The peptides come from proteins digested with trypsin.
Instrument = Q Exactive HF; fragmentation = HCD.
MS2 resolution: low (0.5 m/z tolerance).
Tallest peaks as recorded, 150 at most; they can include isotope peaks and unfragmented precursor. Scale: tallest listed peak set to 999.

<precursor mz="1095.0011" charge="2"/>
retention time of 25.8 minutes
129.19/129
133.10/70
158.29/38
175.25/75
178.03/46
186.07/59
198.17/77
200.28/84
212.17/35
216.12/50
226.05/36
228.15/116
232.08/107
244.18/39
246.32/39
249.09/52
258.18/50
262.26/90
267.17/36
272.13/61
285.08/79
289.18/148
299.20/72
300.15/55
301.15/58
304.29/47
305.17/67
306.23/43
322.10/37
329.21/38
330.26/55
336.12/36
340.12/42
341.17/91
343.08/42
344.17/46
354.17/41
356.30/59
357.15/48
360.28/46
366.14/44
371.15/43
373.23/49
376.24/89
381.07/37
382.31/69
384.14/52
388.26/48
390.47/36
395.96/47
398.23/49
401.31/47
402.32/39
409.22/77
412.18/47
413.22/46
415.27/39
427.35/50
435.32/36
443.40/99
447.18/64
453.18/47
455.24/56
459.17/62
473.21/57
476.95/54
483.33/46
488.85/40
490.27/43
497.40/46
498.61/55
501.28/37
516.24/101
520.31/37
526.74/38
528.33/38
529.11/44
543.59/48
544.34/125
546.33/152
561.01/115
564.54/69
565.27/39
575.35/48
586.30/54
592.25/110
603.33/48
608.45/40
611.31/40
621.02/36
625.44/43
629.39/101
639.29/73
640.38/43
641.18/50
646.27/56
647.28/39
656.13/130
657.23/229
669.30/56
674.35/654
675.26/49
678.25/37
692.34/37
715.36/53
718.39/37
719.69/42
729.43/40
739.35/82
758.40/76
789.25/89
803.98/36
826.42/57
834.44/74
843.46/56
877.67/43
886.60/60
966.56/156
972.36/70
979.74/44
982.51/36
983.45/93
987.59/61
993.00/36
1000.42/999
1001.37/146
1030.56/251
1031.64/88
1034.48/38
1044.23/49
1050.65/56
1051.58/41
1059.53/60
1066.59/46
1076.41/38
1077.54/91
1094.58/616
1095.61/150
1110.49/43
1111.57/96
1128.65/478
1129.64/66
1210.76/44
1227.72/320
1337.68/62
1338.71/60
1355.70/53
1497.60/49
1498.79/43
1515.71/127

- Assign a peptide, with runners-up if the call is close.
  {"AC[Carbamidomethyl]SGANIC[Carbamidomethyl]QVKPNDQHFSR": 0.99}

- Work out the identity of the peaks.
  175.25 → y_1
232.08 → b_2
244.18 → y_2-H2O
262.26 → y_2
301.15 → b_3-H2O
376.24 → b_4
409.22 → y_3
447.18 → b_5
528.33 → y_4-H2O
544.34 → b_6-NH3
546.33 → y_4
657.23 → b_7-NH3
674.35 → y_5 or b_7
789.25 → y_6
834.44 → b_8
982.51 → y_8-H2O
983.45 → y_8-NH3
1000.42 → y_8
1001.37 → y_8 M+1
1111.57 → y_9-NH3
1128.65 → y_9
1129.64 → y_9 M+1
1227.72 → y_10
1337.68 → y_11-H2O
1355.70 → y_11
1515.71 → y_12 or b_14